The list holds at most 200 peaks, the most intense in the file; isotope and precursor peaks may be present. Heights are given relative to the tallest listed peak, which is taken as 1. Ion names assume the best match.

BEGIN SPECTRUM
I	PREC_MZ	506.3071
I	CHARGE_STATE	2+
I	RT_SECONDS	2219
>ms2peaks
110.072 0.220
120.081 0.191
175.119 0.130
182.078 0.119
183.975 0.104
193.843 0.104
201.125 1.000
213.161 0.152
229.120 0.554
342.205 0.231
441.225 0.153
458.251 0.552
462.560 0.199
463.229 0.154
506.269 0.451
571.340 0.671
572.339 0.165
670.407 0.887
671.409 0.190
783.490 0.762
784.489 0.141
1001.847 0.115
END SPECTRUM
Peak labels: y1 = 175.119, a2 = 201.125, internal LV = 213.161, b2 = 229.120, b3 = 342.205, y3-NH3 = 441.225, y3 = 458.251, y4 = 571.340, y4 isotope = 572.339, y5 = 670.407, y5 isotope = 671.409, y6 = 783.490, y6 isotope = 784.489
Likeliest peptide: DILVIPWR - very high
Chemical formula: C49H78N12O11
Monoisotopic mass: 1010.5913 Da
Error: +8.2 ppm
Backbone bonds with an ion: 5 of 7
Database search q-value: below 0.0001
Species: Acididesulfobacillus acetoxydans
Measured neutral mass: 1010.600 Da
Residues whose order the peaks leave open: D1-I2, P6-W7

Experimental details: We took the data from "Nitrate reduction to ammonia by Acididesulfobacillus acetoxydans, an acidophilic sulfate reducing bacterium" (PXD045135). Species sampled: Acididesulfobacillus acetoxydans. Recorded for this sample: strain: DSM 29876; material: cells; medium: anoxic basal medium with glycerol and yeast extract; time: mid-exponential phase; treatment: nitrate as electron acceptor (20 mM nitrate). Proteolysis: trypsin. Acquisition details: instrument Orbitrap Exploris 480, fragmentation HCD.